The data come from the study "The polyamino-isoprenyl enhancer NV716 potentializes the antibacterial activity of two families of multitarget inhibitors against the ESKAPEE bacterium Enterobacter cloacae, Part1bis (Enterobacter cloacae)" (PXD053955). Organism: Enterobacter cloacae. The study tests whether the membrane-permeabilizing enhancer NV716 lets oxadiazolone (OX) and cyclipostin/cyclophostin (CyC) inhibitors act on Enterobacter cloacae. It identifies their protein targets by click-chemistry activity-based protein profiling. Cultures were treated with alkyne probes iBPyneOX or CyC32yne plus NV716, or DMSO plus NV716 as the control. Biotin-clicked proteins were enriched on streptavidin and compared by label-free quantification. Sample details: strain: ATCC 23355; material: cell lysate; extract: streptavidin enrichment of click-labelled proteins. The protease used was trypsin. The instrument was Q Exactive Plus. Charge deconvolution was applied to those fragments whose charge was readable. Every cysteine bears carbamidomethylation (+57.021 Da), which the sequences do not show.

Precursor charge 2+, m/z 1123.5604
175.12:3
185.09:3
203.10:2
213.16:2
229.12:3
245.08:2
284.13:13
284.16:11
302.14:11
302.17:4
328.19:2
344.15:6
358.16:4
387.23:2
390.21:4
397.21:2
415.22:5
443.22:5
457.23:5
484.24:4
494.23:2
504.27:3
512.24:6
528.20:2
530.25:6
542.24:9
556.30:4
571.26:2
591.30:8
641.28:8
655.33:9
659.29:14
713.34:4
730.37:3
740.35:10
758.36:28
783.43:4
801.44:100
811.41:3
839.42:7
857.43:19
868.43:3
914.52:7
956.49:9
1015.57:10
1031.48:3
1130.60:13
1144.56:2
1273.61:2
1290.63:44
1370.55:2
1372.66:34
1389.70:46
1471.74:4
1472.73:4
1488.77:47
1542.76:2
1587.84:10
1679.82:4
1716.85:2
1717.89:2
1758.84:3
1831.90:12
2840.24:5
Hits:
  N(+0.98)SVIDEVVVCDTIPLSDEIK (confidence 99%)
Modifications: deamidation on N1
Molecular formula: C96H160N22O37S
Monoisotopic mass: 2245.1035 Da
Precursor mass error: +1.2 ppm
Explained intensity: 87%
Bond coverage: 13 of 19
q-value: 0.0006
Species: Enterobacter cloacae
Matched peaks: 801.44 [y7], 1488.77 [y13], 1389.70 [y12], 1290.63 [y11], 1372.66 [y12-NH3], 758.36 [b7], 857.43 [b8], 659.29 [b6], 1130.60 [y10], 284.13 [b3-H2O], 1831.90 [y16], 302.14 [b3], 1015.57 [y9], 740.35 [b7-H2O], 1587.84 [y14], 655.33 [internal PLSDEI], 542.24 [internal PLSDE], 956.49 [b9], 591.30 [y5], 641.28 [b6-H2O], 914.52 [y8], 839.42 [b8-H2O], 512.24 [b5-H2O], 344.15 [internal DEV], 530.25 [b5], 415.22 [b4], 457.23 [internal VIDE], 443.22 [internal DEVV], 783.43 [y7-H2O], 358.16 [internal IDE], 1471.74 [y13-NH3], 229.12 [internal ID], 504.27 [y4], 730.37 [a7], 328.19 [internal VID], 213.16 [internal VI], 1273.61 [y11-NH3], 245.08 [internal DE], 397.21 [b4-H2O], 387.23 [a4]